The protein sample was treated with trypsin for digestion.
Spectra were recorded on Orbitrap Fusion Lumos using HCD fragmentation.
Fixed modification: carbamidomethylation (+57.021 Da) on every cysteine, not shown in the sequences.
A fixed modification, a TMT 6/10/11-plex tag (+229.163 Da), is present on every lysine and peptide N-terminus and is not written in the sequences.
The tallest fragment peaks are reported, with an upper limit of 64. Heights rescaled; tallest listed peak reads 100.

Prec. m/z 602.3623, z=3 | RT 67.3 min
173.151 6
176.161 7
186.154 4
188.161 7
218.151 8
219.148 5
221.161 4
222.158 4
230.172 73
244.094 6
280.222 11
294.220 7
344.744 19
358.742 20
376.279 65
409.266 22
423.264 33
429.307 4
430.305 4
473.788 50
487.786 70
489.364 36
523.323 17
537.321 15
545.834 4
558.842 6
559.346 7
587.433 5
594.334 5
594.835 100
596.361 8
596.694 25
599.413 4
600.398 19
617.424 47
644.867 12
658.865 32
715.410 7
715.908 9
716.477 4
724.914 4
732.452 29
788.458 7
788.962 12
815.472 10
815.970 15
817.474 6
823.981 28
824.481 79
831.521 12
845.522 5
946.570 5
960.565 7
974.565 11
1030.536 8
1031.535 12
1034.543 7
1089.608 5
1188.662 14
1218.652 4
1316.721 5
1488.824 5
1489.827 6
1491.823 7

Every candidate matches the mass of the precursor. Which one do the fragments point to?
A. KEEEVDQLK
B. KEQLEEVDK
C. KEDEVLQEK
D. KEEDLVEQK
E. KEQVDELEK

A, i.e. KEEEVDQLK. b and y ion matches: 22 for A, 8 for B, 12 for C, 13 for D and 9 for E.

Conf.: almost certain, 99%
Identified fragments:
376.279 → y1 +K
489.364 → y2 +L
617.424 → y3 +Q
732.452 → y4 +D
831.521 → y5 +V
960.565 → y6 +E
1089.608 → y7 +E
1218.652 → y8 +E
587.433 → b1 +K
294.220 → b1(2+)
716.477 → b2 +E
358.742 → b2(2+)
845.522 → b3 +E
423.264 → b3(2+)
974.565 → b4 +E
487.786 → b4(2+)
537.321 → b5(2+) +V
1188.662 → b6 +D
594.835 → b6(2+)
1316.721 → b7 +Q
658.865 → b7(2+)
715.410 → b8(2+) +L
599.413 → y3-H2O
600.398 → y3-NH3
946.570 → a4
596.361 → precursor-H2O(3+)
596.694 → precursor-NH3(3+)
244.094 → int. DQ
230.172 → cleaved tag
715.908 → b8(2+) M+1